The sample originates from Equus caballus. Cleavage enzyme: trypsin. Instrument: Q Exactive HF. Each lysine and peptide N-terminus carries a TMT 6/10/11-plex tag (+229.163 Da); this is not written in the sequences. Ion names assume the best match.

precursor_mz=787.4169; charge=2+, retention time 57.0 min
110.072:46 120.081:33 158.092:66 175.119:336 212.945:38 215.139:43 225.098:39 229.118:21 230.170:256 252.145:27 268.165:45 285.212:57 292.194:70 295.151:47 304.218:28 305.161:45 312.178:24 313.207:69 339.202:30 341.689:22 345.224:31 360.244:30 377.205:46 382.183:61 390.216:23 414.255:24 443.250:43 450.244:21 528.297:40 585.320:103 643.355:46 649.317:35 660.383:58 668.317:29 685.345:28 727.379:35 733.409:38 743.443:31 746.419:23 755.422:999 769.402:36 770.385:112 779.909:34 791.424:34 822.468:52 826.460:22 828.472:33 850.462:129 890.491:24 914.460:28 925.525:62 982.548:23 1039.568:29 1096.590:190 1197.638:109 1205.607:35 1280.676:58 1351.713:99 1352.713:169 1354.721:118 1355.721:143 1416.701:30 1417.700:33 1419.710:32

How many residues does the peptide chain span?
Residue count: 14.

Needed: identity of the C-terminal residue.
Arginine, i.e. R.

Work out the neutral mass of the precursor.
The value is 1572.819 Da, the product of (m/z − 1.00728) and 2.

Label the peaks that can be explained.
y1 +R at 175.119, y4 +GAF at 450.244, y6 +PL at 660.383, y8 +PA at 828.472, y9 +P at 925.525, y10 +G at 982.548, y11 +G at 1039.568, y12 +G at 1096.590, y13 +T at 1197.638, b1 +M[Oxidation] at 377.205, b5 at 649.317, b8 +PPA at 914.460, y1-17 at 158.092, y2-17 at 305.161, y6-17 at 643.355, b2-64 at 414.255, b4-64 at 528.297, b5-64 at 585.320, b8-64 at 850.462, precursor-64(2+) at 755.422, int PLG at 268.165, int APLG at 339.202, imm F at 120.081, cleaved tag at 230.170

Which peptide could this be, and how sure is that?
M[Oxidation]TGGGPPAPLGAFR
Assignment confidence: 0.99

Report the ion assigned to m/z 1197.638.
The signal at m/z 1197.638 is annotated y13: the last 13 residues (TGGGPPAPLGAFR), charge 1+.

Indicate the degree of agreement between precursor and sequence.
The theoretical m/z is 787.4215, which gives an error of -5.9 ppm.